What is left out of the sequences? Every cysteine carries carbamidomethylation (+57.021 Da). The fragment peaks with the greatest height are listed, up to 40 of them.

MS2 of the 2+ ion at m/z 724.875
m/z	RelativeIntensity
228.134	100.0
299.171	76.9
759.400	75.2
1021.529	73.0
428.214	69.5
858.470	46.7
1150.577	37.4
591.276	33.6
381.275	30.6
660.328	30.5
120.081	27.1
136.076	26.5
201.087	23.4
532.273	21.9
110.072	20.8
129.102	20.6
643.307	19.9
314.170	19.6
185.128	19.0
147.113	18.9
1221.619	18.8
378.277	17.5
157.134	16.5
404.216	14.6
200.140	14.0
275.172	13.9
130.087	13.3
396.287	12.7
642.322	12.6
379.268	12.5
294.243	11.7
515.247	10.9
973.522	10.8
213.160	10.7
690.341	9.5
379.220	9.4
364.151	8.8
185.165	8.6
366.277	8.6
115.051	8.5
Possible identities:
1. [Carbamyl]-ALAEYVVQQEGAK | very strong
Formula: C63H101N17O22 | Monoisotopic mass: 1447.7307 Da | Bonds covered: 11 of 12 | Source protein: Fatty acyl-CoA reductase 1 (FAR1, Q8WVX9) | Observed mass: 1447.735 Da | Order not fixed by the main ion series: G11-A12
Annotated peaks:
m/z 115.051: b1
m/z 129.102: y1-18
m/z 130.087: y1-17
m/z 136.076: imm(Y)
m/z 147.113: y1
m/z 157.134: internal LA-28
m/z 185.128: internal LA
m/z 200.140: a2
m/z 201.087: internal AE
m/z 228.134: b2
m/z 275.172: y3
m/z 299.171: b3
m/z 314.170: internal LAE
m/z 364.151: internal AEY
m/z 404.216: y4
m/z 428.214: b4
m/z 515.247: y5-17
m/z 532.273: y5
m/z 591.276: b5
m/z 642.322: y6-18
m/z 643.307: y6-17
m/z 660.328: y6
m/z 690.341: b6
m/z 759.400: y7
m/z 858.470: y8
m/z 1021.529: y9
m/z 1150.577: y10
m/z 1221.619: y11

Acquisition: The sample under study is from Homo sapiens. Recorded for this sample: strain: U2OS; treatment: hydroxyurea; time: 24 h; extract: His10-SUMO-2 conjugate purification (denaturing). Proteolysis was carried out with trypsin. Peptides were fragmented with HCD.